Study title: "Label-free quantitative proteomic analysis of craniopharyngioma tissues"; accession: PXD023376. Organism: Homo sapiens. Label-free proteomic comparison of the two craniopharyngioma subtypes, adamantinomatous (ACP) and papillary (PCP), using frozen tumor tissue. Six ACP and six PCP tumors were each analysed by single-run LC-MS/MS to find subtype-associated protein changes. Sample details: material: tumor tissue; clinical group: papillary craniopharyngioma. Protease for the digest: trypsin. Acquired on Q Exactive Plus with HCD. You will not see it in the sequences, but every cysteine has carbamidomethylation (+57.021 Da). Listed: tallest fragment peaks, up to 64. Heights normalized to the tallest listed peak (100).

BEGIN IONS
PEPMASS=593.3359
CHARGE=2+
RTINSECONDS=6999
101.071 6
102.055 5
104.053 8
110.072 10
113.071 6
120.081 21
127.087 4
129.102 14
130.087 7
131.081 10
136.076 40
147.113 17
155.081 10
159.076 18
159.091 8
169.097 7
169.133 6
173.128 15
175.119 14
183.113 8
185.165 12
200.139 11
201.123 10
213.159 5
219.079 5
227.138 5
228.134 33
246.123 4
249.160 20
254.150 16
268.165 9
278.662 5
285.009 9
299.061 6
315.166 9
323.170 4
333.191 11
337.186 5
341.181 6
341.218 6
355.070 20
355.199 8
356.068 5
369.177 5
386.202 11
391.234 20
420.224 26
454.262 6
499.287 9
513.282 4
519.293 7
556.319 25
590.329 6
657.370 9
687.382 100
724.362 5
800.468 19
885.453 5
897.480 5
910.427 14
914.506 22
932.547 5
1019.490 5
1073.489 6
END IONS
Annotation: 129.102 y1-H2O; 130.087 y1-NH3; 131.081 a2; 147.113 y1; 159.076 b2; 159.091 W immonium; 254.150 b3-H2O; 268.165 internal PAV; 315.166 internal SLN; 333.191 y2; 341.218 internal LNL; 355.199 internal PAVS; 369.177 b4-NH3; 386.202 b4; 420.224 y3; 499.287 b5; 519.293 y4; 590.329 y5; 687.382 y6; 800.468 y7; 897.480 y8-NH3; 914.506 y8
Rank 1: ASLNLPAVSWK
Probability: 99%
Calculated monoisotopic mass: 1184.6554 Da
Precursor error: +1.6 ppm
Share of listed intensity explained: 44%
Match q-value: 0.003
Source protein: Catenin alpha-1 (CTNNA1, P35221)
Organism: Homo sapiens
Neutral mass: 1184.657 Da
Termini: one end was not made by the enzyme